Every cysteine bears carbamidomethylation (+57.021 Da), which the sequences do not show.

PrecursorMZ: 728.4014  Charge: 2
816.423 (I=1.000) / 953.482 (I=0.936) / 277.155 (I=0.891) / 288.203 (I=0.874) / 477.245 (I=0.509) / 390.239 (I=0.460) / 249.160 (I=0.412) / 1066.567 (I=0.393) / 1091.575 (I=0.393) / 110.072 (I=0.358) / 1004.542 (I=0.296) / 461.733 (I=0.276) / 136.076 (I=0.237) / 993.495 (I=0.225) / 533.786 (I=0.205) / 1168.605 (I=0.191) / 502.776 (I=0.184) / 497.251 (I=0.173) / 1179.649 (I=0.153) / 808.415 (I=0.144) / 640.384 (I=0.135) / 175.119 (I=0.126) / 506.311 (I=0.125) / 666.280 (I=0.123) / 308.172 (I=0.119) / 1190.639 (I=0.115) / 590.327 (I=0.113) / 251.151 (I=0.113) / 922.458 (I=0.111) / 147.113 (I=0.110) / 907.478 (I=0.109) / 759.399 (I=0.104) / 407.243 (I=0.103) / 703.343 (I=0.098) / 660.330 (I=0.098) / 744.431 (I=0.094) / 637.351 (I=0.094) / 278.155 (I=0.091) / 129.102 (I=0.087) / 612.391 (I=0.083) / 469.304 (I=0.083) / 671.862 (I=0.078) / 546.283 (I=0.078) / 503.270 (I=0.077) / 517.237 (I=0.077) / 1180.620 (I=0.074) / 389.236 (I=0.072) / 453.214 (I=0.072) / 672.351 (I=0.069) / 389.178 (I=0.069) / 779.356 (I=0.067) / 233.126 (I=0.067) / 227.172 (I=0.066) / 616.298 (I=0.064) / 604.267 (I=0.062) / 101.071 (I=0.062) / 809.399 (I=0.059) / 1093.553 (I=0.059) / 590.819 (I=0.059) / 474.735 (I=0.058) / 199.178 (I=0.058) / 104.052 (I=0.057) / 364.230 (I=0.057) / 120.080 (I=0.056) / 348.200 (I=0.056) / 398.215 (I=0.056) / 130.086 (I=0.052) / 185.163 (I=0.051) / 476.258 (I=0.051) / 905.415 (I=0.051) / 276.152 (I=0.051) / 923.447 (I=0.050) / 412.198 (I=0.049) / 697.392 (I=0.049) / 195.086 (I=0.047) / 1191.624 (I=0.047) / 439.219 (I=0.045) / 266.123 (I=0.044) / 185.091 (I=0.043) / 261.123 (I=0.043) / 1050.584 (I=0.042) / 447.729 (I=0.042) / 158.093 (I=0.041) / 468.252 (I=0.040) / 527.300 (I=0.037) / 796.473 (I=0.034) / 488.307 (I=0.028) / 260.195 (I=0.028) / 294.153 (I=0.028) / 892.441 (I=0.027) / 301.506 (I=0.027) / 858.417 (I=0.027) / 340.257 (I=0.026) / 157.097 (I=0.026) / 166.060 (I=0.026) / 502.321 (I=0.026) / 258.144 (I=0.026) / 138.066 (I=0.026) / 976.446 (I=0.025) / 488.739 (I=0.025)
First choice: LYIIHGVQEDLR
Probability correct: 99%
Chemical formula: C66H106N18O19; Backbone bonds with an ion: 9 of 11; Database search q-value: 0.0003; Precursor neutral mass: 1454.788 Da
Fragment ions:
mz,ion
101.071,Imm-Q
110.072,Imm-H
129.102,internal GV-28
136.076,Imm-Y
157.097,internal GV
158.093,y1-17
175.119,y1
195.086,internal HG
249.160,a2
251.151,internal IH
277.155,b2
288.203,y2
390.239,b3
477.245,y8^2+
527.300,internal YIIH
533.786,y9^2+
590.327,y10^2+
612.391,a5
640.384,b5
660.330,y5
671.862,y11^2+
759.399,y6
796.473,b7
816.423,y7
953.482,y8
1066.567,y9
1168.605,b10
1179.649,y10
Likely also present: LGHVVMGNNAVSPYQQVIEK, 3+, precursor 728.38. Ions: y1 147.113, b3 308.172, b4 407.243, y4 488.307, b5 506.311, b6 637.351, y6 744.431, b8 808.415, b9 922.458, b10 993.495, y8 1004.542, y9 1091.575, y10 1190.639

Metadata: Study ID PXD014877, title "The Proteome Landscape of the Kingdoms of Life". Sample conditions: organism: Gallus gallus; fraction: high-pH fraction 7. Protease: trypsin. Fragmentation was carried out by HCD, with Q Exactive as the instrument.